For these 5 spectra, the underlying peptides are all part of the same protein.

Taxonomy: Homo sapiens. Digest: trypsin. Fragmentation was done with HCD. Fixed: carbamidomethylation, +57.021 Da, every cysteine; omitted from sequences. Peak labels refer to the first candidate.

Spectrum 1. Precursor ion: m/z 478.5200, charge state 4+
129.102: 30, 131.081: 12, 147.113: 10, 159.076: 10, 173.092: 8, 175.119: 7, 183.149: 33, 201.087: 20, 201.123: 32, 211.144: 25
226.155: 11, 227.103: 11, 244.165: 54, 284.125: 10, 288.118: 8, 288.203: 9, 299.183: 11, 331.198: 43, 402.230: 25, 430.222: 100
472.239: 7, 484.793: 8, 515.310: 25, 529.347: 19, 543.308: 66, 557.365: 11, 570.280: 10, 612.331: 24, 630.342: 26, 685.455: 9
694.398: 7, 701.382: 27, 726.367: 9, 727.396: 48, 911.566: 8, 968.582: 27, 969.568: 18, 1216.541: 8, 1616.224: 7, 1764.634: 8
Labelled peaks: y1 147.113 | y2 244.165 | y3 331.198 | y5 557.365 | y6 685.455 | y8 911.566 | y9 968.582 | y9(2+) 484.793 | b3 299.183 | b4 430.222 | b5 543.308 | b6 630.342 | b7 701.382 | y1-18 129.102 | y2-18 226.155 | b6-18 612.331 | a4 402.230 | a5 515.310 | internal-SA-28 131.081 | internal-SA 159.076 | internal-AE-28 173.092 | internal-AE 201.087 | internal-LS 201.123 | internal-PE 227.103 | internal-GPE 284.125 | internal-SAE 288.118
Assignment: ARAMLSAELGPEKLLSPK (confidence 90%)

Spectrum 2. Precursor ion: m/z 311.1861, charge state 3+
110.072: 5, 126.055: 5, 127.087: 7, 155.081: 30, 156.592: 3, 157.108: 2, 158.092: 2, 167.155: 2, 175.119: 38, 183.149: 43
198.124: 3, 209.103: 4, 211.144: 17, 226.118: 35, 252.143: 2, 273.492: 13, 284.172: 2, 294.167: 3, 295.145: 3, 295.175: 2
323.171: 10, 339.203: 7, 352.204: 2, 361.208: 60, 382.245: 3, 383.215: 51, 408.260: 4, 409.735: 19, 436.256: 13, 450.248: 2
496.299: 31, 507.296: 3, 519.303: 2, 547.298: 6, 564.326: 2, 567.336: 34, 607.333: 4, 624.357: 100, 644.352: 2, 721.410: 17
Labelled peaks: y1 175.119 | y2(2+) 156.592 | y3 383.215 | y4 496.299 | y5 567.336 | y5(2+) 284.172 | y6 624.357 | y7 721.410 | y7(2+) 361.208 | y8(2+) 409.735 | y8(3+) 273.492 | b2 211.144 | b5 436.256 | y1-18 157.108 | y1-17 158.092 | y2-18 294.167 | y6-17 607.333 | a2 183.149 | a5 408.260 | internal-PG-28 127.087 | internal-PG 155.081 | internal-AH 209.103 | internal-PGA 226.118 | internal-PPGA 323.171 | internal-PGAL 339.203 | internal-PPGALA 507.296 | internal-PGALAH 547.298 | imm. H 110.072
Assignment: LPPGALAHR (confidence 99%)

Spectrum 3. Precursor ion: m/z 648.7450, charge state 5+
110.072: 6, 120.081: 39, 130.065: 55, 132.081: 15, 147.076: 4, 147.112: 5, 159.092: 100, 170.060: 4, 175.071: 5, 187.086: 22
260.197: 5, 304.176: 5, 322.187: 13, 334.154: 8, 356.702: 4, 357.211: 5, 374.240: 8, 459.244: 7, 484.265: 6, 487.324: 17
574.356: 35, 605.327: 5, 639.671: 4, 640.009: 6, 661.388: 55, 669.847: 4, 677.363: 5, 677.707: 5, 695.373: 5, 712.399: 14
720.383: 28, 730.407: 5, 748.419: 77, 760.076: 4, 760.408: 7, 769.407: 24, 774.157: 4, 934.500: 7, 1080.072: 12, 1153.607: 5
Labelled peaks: y1 147.112 | y2 260.197 | y3 374.240 | y4 487.324 | y5 574.356 | y6 661.388 | y7 748.419 | y8 934.500 | b3 322.187 | b4 459.244 | b9(2+) 484.265 | b11(2+) 605.327 | b12(2+) 669.847 | b18(3+) 639.671 | b19(3+) 677.363 | b20(2+) 1080.072 | b20(3+) 720.383 | b21(2+) 1153.607 | b21(3+) 769.407 | y3-17 357.211 | y7-18 730.407 | b3-18 304.176 | internal-SS-28 147.076 | internal-SS 175.071 | internal-FW 334.154 | imm. H 110.072 | imm. F 120.081 | imm. W 159.092 | b18(3+) iso1 640.009
Assignment: AIHHAATHKELEAISHLGIEFWSSSLNIK (confidence 99%)

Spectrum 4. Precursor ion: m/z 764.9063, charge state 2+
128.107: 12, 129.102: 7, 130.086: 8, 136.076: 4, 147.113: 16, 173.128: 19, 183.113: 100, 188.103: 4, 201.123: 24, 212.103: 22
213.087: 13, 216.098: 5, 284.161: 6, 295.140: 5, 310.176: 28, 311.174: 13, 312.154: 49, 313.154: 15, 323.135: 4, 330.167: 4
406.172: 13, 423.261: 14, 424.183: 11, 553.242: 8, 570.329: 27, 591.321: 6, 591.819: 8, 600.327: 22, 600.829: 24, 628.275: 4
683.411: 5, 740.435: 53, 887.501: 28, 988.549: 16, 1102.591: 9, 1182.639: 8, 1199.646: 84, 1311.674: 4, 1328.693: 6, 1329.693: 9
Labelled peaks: y1 147.113 | y2 310.176 | y3 423.261 | y4 570.329 | y5 683.411 | y6 740.435 | y7 887.501 | y8 988.549 | y9 1102.591 | y10 1199.646 | y10(2+) 600.327 | y11 1328.693 | b2 201.123 | b3 330.167 | y1-18 129.102 | y1-17 130.086 | y10-18(2+) 591.321 | y10-17(2+) 591.819 | y11-17 1311.674 | b2-18 183.113 | b3-18 312.154 | a2 173.128 | internal-NT-28 188.103 | internal-PN 212.103 | internal-NT 216.098 | internal-PNT-18 295.140 | internal-PNT 313.154 | imm. Y 136.076 | y10(2+) iso1 600.829 | y11 iso1 1329.693
Assignment: VTQ[Deamidated]PNTFGLFLYK (confidence 99%)

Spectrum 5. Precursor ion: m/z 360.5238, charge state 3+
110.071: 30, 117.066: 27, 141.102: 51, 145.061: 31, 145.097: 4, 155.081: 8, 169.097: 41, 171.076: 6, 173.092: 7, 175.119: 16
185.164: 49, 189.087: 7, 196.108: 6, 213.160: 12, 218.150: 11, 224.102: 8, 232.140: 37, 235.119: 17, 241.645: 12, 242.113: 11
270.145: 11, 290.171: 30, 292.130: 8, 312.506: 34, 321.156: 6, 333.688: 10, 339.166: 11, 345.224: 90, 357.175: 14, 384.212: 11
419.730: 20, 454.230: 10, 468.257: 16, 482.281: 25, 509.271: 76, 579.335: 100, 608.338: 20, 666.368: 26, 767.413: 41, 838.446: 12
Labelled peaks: y1 175.119 | y2 232.140 | y3 345.224 | y4 482.281 | y4(2+) 241.645 | y5 579.335 | y5(2+) 290.171 | y6 666.368 | y6(2+) 333.688 | y7 767.413 | y7(2+) 384.212 | y8 838.446 | y8(2+) 419.730 | y9(2+) 468.257 | y9(3+) 312.506 | b2 145.061 | b3 242.113 | b3-18 224.102 | a2 117.066 | internal-PA-28 141.102 | internal-AT-28 145.097 | internal-AT-18 155.081 | internal-PA 169.097 | internal-TS-18 171.076 | internal-AT 173.092 | internal-TS 189.087 | internal-PH 235.119 | internal-PAT 270.145 | internal-SPAT 357.175 | internal-PATSP 454.230 | imm. H 110.071
Assignment: GSPATSPHLGR (confidence 99%)

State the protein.
Ras and Rab interactor 1 (RIN1, Q13671).

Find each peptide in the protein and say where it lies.
AIHHAATHKELEAISHLGIEFWSSSLNIK (164-192), GSPATSPHLGR (332-342), ARAMLSAELGPEKLLSPK (409-426), VTQPNTFGLFLYK (665-677), LPPGALAHR (684-692).

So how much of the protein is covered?
10% of the protein: 80 of 783 residues.